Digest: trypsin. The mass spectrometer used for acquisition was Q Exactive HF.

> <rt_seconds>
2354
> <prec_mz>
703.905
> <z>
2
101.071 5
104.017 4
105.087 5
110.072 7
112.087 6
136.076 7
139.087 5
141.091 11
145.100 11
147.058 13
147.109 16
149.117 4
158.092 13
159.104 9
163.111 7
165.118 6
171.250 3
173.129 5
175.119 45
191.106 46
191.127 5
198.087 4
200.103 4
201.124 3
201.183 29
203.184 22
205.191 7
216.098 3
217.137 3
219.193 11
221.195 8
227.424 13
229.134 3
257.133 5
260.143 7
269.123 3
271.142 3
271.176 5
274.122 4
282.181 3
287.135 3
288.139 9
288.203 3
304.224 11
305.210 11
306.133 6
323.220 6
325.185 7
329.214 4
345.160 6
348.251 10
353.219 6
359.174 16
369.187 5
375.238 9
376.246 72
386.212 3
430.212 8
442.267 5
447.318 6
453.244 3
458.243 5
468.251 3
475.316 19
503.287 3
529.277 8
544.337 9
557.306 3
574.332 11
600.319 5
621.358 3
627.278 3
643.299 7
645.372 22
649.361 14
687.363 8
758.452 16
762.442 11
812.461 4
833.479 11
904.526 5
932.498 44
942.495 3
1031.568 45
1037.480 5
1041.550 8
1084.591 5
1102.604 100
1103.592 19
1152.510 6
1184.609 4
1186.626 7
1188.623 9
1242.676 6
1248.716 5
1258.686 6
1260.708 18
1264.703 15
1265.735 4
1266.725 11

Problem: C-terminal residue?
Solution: R (arginine).

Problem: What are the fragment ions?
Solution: y(1) +R = 175.119 | y(2) +I = 288.203 | y(3) +S = 375.238 | y(4) +Q = 503.287 | y(5) +A = 574.332 | y(6) +A = 645.372 | y(7) +L = 758.452 | y(8) +C[Propionamide] = 932.498 | y(9) +V = 1031.568 | b(1) +[iTRAQ8plex]-A = 376.246 | b(2) +V = 475.316 | b(3) +C[Propionamide] = 649.361 | b(4) +L = 762.442 | b(5) +A = 833.479 | b(6) +A = 904.526 | y(1)-NH3 = 158.092 | y(2)-NH3 = 271.176 | y(5)-NH3 = 557.306 | y(8)-NH3^2 = 458.243 | b(8)-NH3 = 1102.604 | a(1) = 348.251 | a(2) = 447.318 | a(3) = 621.358 | int. SI-CO = 173.129 | int. QS-H2O = 198.087 | int. AQ = 200.103 | int. SI = 201.124 | int. QS = 216.098 | int. C[Propionamide]L-CO = 260.143 | int. AQS-H2O = 269.123 | int. AAQ = 271.142 | int. VC[Propionamide] = 274.122 | int. AQS = 287.135 | int. C[Propionamide]L = 288.139 | int. C[Propionamide]LA = 359.174 | int. C[Propionamide]LAA = 430.212 | Imm-Q = 101.071 | Imm-R-NH3 = 112.087 | tag ion = 305.210

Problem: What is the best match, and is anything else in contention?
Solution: [iTRAQ8plex]-AVC[Propionamide]LAAQSIR
Estimated probability: 90%

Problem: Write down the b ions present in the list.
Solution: b1, b2, b3, b4, b5 and b6.

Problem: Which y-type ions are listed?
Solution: y1, y2, y3, y4, y5, y6, y7, y8 and y9.

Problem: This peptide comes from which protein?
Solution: Acetyl-CoA acetyltransferase 2 (LOC102181796, A0A452F1W8), residues 97 to 106; the same sequence is also encoded elsewhere (other genes: 3).

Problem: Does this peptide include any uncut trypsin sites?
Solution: The peptide contains none.